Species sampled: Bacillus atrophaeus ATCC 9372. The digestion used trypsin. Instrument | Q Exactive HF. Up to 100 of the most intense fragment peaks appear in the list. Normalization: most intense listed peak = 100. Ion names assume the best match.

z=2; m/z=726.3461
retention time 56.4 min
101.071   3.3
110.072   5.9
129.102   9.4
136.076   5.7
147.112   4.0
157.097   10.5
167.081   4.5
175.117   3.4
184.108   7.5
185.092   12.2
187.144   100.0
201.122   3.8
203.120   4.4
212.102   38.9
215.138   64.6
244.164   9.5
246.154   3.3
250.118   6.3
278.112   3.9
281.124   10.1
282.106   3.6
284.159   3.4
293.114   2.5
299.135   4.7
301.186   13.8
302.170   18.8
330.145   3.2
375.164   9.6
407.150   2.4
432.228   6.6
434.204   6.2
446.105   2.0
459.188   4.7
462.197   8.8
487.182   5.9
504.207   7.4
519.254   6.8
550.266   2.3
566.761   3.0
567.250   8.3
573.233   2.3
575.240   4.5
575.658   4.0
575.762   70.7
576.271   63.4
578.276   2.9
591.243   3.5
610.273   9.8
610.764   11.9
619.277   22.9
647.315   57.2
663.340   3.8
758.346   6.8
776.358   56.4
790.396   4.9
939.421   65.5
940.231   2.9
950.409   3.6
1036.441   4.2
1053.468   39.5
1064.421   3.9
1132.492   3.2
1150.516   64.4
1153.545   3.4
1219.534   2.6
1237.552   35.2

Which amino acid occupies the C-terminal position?
It is lysine (K).

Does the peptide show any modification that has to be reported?
No, nothing to report.

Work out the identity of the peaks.
| m/z | ion |
|---|---|
| 147.112 | y1 |
| 244.164 | y2 |
| 301.186 | y3 |
| 432.228 | y4 |
| 519.254 | y5 |
| 647.315 | y7 |
| 776.358 | y8 |
| 939.421 | y9 |
| 1053.468 | y10 |
| 1150.516 | y11 |
| 575.762 | y11++ |
| 1237.552 | y12 |
| 619.277 | y12++ |
| 215.138 | b2 |
| 302.170 | b3 |
| 129.102 | y1-H2O |
| 758.346 | y8-H2O |
| 1036.441 | y10-NH3 |
| 566.761 | y11-H2O++ |
| 567.250 | y11-NH3++ |
| 1219.534 | y12-H2O |
| 610.273 | y12-H2O++ |
| 610.764 | y12-NH3++ |
| 284.159 | b3-H2O |
| 187.144 | a2 |
| 157.097 | SP-CO internal |
| 167.081 | SP-H2O internal |
| 184.108 | PN-CO internal |
| 185.092 | SP internal |
| 201.122 | LS internal |
| 212.102 | PN internal |
| 250.118 | NY-CO internal |
| 278.112 | NY internal |
| 281.124 | SPN-H2O internal |
| 293.114 | YE internal |
| 299.135 | SPN internal |
| 375.164 | PNY internal |
| 462.197 | SPNY internal |
| 504.207 | PNYE internal |
| 575.240 | PNYEA internal |
| 136.076 | Y immonium |

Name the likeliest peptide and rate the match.
TLSPNYEAGSMGPK [0.99]